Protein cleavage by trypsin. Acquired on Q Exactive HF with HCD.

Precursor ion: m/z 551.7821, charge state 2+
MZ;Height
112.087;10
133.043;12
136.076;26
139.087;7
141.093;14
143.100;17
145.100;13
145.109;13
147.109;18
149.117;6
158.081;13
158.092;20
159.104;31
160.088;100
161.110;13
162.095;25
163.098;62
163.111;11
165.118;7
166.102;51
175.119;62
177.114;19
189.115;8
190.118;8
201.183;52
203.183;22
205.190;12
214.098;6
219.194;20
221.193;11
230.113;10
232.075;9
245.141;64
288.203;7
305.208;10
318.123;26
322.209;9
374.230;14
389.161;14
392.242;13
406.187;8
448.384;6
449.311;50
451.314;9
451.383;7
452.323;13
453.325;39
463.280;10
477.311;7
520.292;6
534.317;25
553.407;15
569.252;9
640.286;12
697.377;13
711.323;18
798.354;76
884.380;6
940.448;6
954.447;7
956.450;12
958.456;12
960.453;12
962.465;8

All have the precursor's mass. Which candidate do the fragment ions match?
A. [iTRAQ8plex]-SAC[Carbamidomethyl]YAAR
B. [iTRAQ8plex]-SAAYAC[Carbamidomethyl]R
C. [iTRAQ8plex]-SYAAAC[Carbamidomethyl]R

B, namely [iTRAQ8plex]-SAAYAC[Carbamidomethyl]R. The matched b and y ions number 5 for A, 9 for B and 5 for C.

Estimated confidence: almost certain
Peak annotations:
175.12 → y1
318.12 → y2-NH3
136.08 → imm(Y)
534.32 → b3
158.09 → y1-NH3
711.32 → y6
389.16 → y3-NH3
697.38 → b4
392.24 → b1
133.04 → imm(C(cam))
640.29 → y5
112.09 → imm(R-NH3)
463.28 → b2
569.25 → y4
406.19 → y3